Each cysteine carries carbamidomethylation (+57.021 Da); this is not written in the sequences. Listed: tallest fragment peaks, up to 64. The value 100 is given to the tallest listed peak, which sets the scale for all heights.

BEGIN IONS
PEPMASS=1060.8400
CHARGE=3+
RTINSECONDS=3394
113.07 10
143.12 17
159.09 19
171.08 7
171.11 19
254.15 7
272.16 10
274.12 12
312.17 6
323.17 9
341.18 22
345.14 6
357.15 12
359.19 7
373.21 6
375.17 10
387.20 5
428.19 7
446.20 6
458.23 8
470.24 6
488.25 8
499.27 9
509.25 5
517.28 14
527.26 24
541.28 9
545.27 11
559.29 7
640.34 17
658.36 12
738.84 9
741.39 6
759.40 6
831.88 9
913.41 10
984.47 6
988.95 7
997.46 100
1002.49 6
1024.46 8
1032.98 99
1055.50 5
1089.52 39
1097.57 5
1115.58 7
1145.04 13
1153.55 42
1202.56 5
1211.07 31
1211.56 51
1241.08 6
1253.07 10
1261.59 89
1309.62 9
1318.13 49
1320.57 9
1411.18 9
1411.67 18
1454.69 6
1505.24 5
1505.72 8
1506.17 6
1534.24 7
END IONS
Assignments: 143.12 a2 | 159.09 immonium W | 171.11 b2 | 254.15 b3-H2O | 272.16 b3 | 274.12 internal SW | 341.18 b4-H2O | 345.14 internal TDQ | 357.15 internal TSW-H2O | 359.19 b4 | 375.17 internal TSW | 387.20 internal SWL | 488.25 internal TSWL | 517.28 a5 | 527.26 b5-H2O | 545.27 b5 | 640.34 b6-H2O | 658.36 b6 | 738.84 y12²⁺ | 741.39 b7-H2O | 759.40 b7 | 831.88 y13²⁺ | 913.41 y14²⁺ | 984.47 b9-H2O | 988.95 y16-NH3²⁺ | 997.46 y16²⁺ | 1002.49 b9 | 1024.46 y17-NH3²⁺ | 1032.98 y17²⁺ | 1089.52 y18²⁺ | 1097.57 b10-H2O | 1115.58 b10 | 1145.04 y19-NH3²⁺ | 1153.55 y19²⁺ | 1202.56 y20-NH3²⁺ | 1211.07 y20²⁺ | 1211.56 y20²⁺ isotope | 1253.07 y21-NH3²⁺ | 1261.59 y21²⁺ | 1309.62 y22-NH3²⁺ | 1318.13 y22²⁺ | 1320.57 y11 | 1411.18 y23²⁺ | 1411.67 y23²⁺ isotope | 1454.69 y24²⁺ | 1505.24 y25²⁺
First choice: AVTSWLTDQIAPAYWRPNSQILSCNKC at M+1, good
Modified residues: only the fixed ones | Chemical formula: C140H215N39O42S2 | Matched intensity: 87% | Bond coverage: 14 of 26 | From protein: Zinc finger FYVE domain-containing protein 1 (ZFYVE1, Q9HBF4) | Measured neutral mass: 3179.498 Da (M+1 peak) | Order not shown by the fragments: A1-V2, P12-A13, P17-C27

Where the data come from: The sample was sourced from Homo sapiens. The fragmentation method was HCD.